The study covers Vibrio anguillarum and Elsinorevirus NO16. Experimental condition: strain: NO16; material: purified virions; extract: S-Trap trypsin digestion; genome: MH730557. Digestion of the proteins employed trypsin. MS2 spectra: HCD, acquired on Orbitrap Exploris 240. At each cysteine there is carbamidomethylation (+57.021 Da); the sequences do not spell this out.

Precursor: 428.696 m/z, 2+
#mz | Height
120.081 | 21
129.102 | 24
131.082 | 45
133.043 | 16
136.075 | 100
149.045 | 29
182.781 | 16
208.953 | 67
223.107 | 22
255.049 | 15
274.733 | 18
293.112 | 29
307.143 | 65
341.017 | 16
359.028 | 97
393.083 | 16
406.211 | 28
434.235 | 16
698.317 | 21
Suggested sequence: ASYEVCK, 95%
Modified residues: only the fixed ones
Matched intensity: 45%
Bond coverage: 3 of 6
Source protein: DNA topoisomerase 1 (topA, A0ABR9Z524)
Species: Vibrio anguillarum
Residues the ladder does not order: A1-S2, Y3-E4, C6-K7
Fragment annotation: 129.10 y1-H2O, 131.08 a2, 133.04 immonium C(cam), 136.08 immonium Y, 307.14 y2, 406.21 y3, 698.32 y5